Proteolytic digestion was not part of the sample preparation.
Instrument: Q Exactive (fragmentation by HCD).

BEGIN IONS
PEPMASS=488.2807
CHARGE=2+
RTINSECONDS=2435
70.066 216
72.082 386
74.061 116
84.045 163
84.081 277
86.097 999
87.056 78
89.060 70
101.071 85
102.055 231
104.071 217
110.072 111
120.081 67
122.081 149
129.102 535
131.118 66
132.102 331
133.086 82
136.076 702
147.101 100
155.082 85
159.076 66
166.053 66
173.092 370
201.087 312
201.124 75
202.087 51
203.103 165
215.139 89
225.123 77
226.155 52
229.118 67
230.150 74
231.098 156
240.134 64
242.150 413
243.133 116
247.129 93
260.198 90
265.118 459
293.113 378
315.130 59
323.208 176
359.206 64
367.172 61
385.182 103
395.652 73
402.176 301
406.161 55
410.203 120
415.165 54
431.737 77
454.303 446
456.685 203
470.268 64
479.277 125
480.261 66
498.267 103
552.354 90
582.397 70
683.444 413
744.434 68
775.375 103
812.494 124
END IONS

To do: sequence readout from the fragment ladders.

The neutral mass of the precursor (m/z 488.2807, 2+) is 974.547 Da.

y series, C-terminal residue first, counted from water plus a proton (19.018):
y1 132.102: +113.084 = L/I
y2 260.198: +128.096 = K
y4 454.303: +194.105 = maybe P + P
y5 582.397: +128.094 = K
y6 683.444: +101.047 = T
y7 812.494: +129.050 = E
Last y ion to MH+: 163.06 = Y

Combined: YETK<gap 194.105>KL. These steps give only the mass of each gap. L is written for L/I.

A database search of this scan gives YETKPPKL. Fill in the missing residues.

- PP: calculated 194.106, observed 194.105
The whole peptide comes to 974.544 Da, against 974.547 measured.

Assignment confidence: near certain
Interpreted peaks:
- 70.066: immonium P
- 74.061: immonium T
- 84.045: immonium E-18
- 84.081: immonium K-17
- 86.097: immonium L/I
- 102.055: immonium E
- 132.102: y1
- 136.076: immonium Y
- 260.198: y2
- 265.118: a2
- 293.113: b2
- 323.208: KPP internal
- 454.303: y4
- 479.277: parent-18(2+)
- 582.397: y5
- 683.444: y6
- 812.494: y7